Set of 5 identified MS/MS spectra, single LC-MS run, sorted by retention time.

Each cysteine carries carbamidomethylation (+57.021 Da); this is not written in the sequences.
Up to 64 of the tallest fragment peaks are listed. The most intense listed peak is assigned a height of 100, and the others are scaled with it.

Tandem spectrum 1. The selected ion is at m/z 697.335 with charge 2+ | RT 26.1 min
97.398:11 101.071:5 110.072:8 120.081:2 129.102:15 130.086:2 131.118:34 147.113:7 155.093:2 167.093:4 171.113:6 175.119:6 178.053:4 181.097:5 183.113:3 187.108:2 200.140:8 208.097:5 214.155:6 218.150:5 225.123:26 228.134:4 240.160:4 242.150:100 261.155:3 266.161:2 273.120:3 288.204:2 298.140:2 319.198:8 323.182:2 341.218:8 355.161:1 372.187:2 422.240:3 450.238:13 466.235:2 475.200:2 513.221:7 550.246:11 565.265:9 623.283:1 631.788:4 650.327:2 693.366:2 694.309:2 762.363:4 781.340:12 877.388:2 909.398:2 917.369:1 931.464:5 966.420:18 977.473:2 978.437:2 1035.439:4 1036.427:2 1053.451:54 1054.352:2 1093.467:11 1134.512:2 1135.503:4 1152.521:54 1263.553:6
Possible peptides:
- IQVSGQSEDMTAK	high, 99%
Modifications: none; Bond coverage: 11 of 12; Source protein: Plectin (PLEC, Q15149)
Assignments:
97.398 11 unknown
101.071 5 Imm-Q
110.072 8 unknown
120.081 2 unknown
129.102 15 y1-H2O
130.086 2 y1-NH3
131.118 34 unknown
147.113 7 y1
155.093 2 unknown
167.093 4 unknown
171.113 6 unknown
175.119 6 unknown
178.053 4 unknown
181.097 5 unknown
183.113 3 unknown
187.108 2 int. VS
200.140 8 y2-H2O
208.097 5 unknown
214.155 6 a2
218.150 5 y2
225.123 26 b2-NH3
228.134 4 int. QV
240.160 4 unknown
242.150 100 b2
261.155 3 unknown
266.161 2 unknown
273.120 3 int. SGQ
288.204 2 unknown
298.140 2 unknown
319.198 8 y3
323.182 2 unknown
341.218 8 b3
355.161 1 unknown
372.187 2 int. QVSG
422.240 3 unknown
450.238 13 y4
466.235 2 unknown
475.200 2 y9-NH3++
513.221 7 unknown
550.246 11 unknown
565.265 9 y5
623.283 1 unknown
631.788 4 y12-H2O++
650.327 2 unknown
693.366 2 unknown
694.309 2 y6
762.363 4 unknown
781.340 12 y7
877.388 2 unknown
909.398 2 y8
917.369 1 unknown
931.464 5 unknown
966.420 18 y9
977.473 2 unknown
978.437 2 unknown
1035.439 4 y10-H2O
1036.427 2 y10-NH3
1053.451 54 y10
1054.352 2 unknown
1093.467 11 unknown
1134.512 2 y11-H2O
1135.503 4 y11-NH3
1152.521 54 y11
1263.553 6 y12-NH3

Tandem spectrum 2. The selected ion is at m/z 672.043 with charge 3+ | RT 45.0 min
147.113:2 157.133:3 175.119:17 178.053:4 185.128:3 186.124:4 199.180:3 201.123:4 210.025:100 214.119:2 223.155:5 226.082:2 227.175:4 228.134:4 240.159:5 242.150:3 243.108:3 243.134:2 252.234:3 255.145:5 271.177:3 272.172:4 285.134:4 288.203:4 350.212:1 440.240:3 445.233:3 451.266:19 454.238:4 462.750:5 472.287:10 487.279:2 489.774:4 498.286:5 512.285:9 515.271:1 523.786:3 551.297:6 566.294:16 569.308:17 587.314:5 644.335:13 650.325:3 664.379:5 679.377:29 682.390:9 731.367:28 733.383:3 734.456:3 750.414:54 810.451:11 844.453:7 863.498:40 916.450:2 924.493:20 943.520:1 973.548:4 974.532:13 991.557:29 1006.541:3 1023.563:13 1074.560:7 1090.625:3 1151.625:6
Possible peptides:
- RFHKLQNVQIALDYLR	fairly high, 90%
Modifications: none; Bond coverage: 9 of 15; Source protein: Plectin (PLEC, Q15149)
Assignments:
147.113 2 unknown
157.133 3 unknown
175.119 17 y1
178.053 4 unknown
185.128 3 unknown
186.124 4 unknown
199.180 3 unknown
201.123 4 unknown
210.025 100 unknown
214.119 2 unknown
223.155 5 unknown
226.082 2 unknown
227.175 4 unknown
228.134 4 unknown
240.159 5 unknown
242.150 3 unknown
243.108 3 unknown
243.134 2 unknown
252.234 3 unknown
255.145 5 unknown
271.177 3 y2-NH3
272.172 4 unknown
285.134 4 unknown
288.203 4 y2
350.212 1 unknown
440.240 3 unknown
445.233 3 unknown
451.266 19 y3
454.238 4 unknown
462.750 5 unknown
472.287 10 unknown
487.279 2 y8-H2O++
489.774 4 unknown
498.286 5 unknown
512.285 9 unknown
515.271 1 unknown
523.786 3 unknown
551.297 6 unknown
566.294 16 y4
569.308 17 unknown
587.314 5 unknown
644.335 13 unknown
650.325 3 unknown
664.379 5 unknown
679.377 29 y5
682.390 9 unknown
731.367 28 unknown
733.383 3 y6-NH3
734.456 3 unknown
750.414 54 y6
810.451 11 unknown
844.453 7 unknown
863.498 40 y7
916.450 2 unknown
924.493 20 unknown
943.520 1 unknown
973.548 4 y8-H2O
974.532 13 y8-NH3
991.557 29 y8
1006.541 3 unknown
1023.563 13 unknown
1074.560 7 unknown
1090.625 3 y9
1151.625 6 unknown

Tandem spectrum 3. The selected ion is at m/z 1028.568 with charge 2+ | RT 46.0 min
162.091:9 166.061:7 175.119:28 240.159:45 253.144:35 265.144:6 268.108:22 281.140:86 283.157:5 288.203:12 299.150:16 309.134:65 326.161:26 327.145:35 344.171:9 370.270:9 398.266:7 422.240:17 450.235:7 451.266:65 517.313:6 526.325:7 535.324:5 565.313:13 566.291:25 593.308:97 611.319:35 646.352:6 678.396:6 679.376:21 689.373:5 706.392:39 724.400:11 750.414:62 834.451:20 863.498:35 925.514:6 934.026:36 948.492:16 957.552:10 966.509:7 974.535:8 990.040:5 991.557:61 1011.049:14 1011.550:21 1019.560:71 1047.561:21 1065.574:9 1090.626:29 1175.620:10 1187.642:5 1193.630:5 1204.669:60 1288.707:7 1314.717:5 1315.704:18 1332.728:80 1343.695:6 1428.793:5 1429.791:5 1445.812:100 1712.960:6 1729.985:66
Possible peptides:
- (+42.01)-RFHKLQNVQIALDYLR	fairly high, 90%
Modifications: acetylation on the N-terminus; Bond coverage: 12 of 15; Source protein: Plectin (PLEC, Q15149)
Assignments:
162.091 9 unknown
166.061 7 unknown
175.119 28 y1
240.159 45 unknown
253.144 35 unknown
265.144 6 unknown
268.108 22 unknown
281.140 86 unknown
283.157 5 unknown
288.203 12 y2
299.150 16 unknown
309.134 65 unknown
326.161 26 unknown
327.145 35 unknown
344.171 9 unknown
370.270 9 unknown
398.266 7 unknown
422.240 17 unknown
450.235 7 unknown
451.266 65 y3
517.313 6 unknown
526.325 7 unknown
535.324 5 unknown
565.313 13 unknown
566.291 25 y4
593.308 97 unknown
611.319 35 unknown
646.352 6 unknown
678.396 6 unknown
679.376 21 y5
689.373 5 unknown
706.392 39 unknown
724.400 11 unknown
750.414 62 y6
834.451 20 unknown
863.498 35 y7
925.514 6 unknown
934.026 36 unknown
948.492 16 unknown
957.552 10 unknown
966.509 7 unknown
974.535 8 y8-NH3
990.040 5 unknown
991.557 61 y8
1011.049 14 unknown
1011.550 21 unknown
1019.560 71 unknown
1047.561 21 unknown
1065.574 9 unknown
1090.626 29 y9
1175.620 10 unknown
1187.642 5 y10-NH3
1193.630 5 unknown
1204.669 60 y10
1288.707 7 unknown
1314.717 5 y11-H2O
1315.704 18 y11-NH3
1332.728 80 y11
1343.695 6 unknown
1428.793 5 y12-NH3
1429.791 5 y12-NH3 13C
1445.812 100 y12
1712.960 6 unknown
1729.985 66 unknown

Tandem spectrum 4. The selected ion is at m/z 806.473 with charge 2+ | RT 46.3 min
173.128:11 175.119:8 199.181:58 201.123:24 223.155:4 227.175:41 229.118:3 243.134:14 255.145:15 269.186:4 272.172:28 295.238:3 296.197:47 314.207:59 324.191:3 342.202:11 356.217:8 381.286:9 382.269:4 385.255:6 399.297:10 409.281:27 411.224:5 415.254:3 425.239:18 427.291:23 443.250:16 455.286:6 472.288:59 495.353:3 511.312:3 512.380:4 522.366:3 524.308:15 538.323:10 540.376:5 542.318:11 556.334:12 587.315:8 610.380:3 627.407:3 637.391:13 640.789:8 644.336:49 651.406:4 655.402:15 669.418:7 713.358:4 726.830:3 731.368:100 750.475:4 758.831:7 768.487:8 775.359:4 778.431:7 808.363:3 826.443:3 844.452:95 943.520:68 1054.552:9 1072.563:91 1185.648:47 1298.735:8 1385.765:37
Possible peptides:
- LISLLEVLSGDSLPR	high, 99%
Modifications: none; Bond coverage: 13 of 14; Source protein: Plectin (PLEC, Q15149)
Assignments:
173.128 11 int. IS-CO
175.119 8 y1
199.181 58 a2
201.123 24 int. IS
223.155 4 unknown
227.175 41 b2
229.118 3 int. EV
243.134 14 int. LE
255.145 15 y2-NH3
269.186 4 unknown
272.172 28 y2
295.238 3 unknown
296.197 47 b3-H2O
314.207 59 b3
324.191 3 int. LEV-H2O
342.202 11 int. LEV
356.217 8 int. LLE
381.286 9 unknown
382.269 4 unknown
385.255 6 y3
399.297 10 a4
409.281 27 b4-H2O
411.224 5 unknown
415.254 3 unknown
425.239 18 unknown
427.291 23 b4
443.250 16 int. SLLE
455.286 6 int. LLEV
472.288 59 y4
495.353 3 unknown
511.312 3 unknown
512.380 4 a5
522.366 3 b5-H2O
524.308 15 unknown
538.323 10 unknown
540.376 5 b5
542.318 11 unknown
556.334 12 unknown
587.315 8 y5
610.380 3 unknown
627.407 3 unknown
637.391 13 unknown
640.789 8 unknown
644.336 49 y6
651.406 4 b6-H2O
655.402 15 unknown
669.418 7 b6
713.358 4 y7-H2O
726.830 3 unknown
731.368 100 y7
750.475 4 b7-H2O
758.831 7 unknown
768.487 8 b7
775.359 4 unknown
778.431 7 unknown
808.363 3 unknown
826.443 3 y8-H2O
844.452 95 y8
943.520 68 y9
1054.552 9 y10-H2O
1072.563 91 y10
1185.648 47 y11
1298.735 8 y12
1385.765 37 y13

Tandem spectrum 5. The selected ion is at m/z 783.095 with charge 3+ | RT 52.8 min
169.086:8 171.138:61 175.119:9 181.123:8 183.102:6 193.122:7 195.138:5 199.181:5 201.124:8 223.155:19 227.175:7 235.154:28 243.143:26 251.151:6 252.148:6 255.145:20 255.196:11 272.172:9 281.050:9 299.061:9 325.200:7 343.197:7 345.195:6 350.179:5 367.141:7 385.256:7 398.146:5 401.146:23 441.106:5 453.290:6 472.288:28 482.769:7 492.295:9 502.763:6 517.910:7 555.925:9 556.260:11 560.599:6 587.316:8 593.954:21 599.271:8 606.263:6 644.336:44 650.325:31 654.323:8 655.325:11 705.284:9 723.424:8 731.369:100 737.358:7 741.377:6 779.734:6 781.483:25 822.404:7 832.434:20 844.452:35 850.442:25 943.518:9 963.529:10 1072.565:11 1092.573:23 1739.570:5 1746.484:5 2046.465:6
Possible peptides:
- (+43.01)-LRDGHNLISLLEVLSGDSLPR	high, 99%
Modifications: carbamylation on the N-terminus; Bond coverage: 10 of 20; Source protein: Plectin (PLEC, Q15149)
Assignments:
169.086 8 unknown
171.138 61 unknown
175.119 9 y1
181.123 8 unknown
183.102 6 unknown
193.122 7 unknown
195.138 5 unknown
199.181 5 unknown
201.124 8 unknown
223.155 19 unknown
227.175 7 unknown
235.154 28 unknown
243.143 26 unknown
251.151 6 unknown
252.148 6 unknown
255.145 20 y2-NH3
255.196 11 unknown
272.172 9 y2
281.050 9 unknown
299.061 9 unknown
325.200 7 unknown
343.197 7 unknown
345.195 6 unknown
350.179 5 unknown
367.141 7 unknown
385.256 7 y3
398.146 5 unknown
401.146 23 unknown
441.106 5 unknown
453.290 6 unknown
472.288 28 y4
482.769 7 unknown
492.295 9 unknown
502.763 6 unknown
517.910 7 unknown
555.925 9 unknown
556.260 11 unknown
560.599 6 unknown
587.316 8 y5
593.954 21 unknown
599.271 8 unknown
606.263 6 unknown
644.336 44 y6
650.325 31 unknown
654.323 8 unknown
655.325 11 unknown
705.284 9 unknown
723.424 8 unknown
731.369 100 y7
737.358 7 unknown
741.377 6 unknown
779.734 6 unknown
781.483 25 unknown
822.404 7 unknown
832.434 20 unknown
844.452 35 y8
850.442 25 unknown
943.518 9 y9
963.529 10 unknown
1072.565 11 y10
1092.573 23 unknown
1739.570 5 unknown
1746.484 5 unknown
2046.465 6 unknown

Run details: The sample was obtained from Homo sapiens. This study presents an algorithm to identify cross-linked peptides from mass spectra. It is tested on a data set of human calmodulin in complex with the actin-binding domain of plectin, cross-linked with DSS. Sample details: material: protein complex of calmodulin and plectin actin-binding domain; treatment: cross-linking with DSS (disuccinimidyl suberate); method: LC-MS/MS, Q Exactive. The fragments were produced by HCD.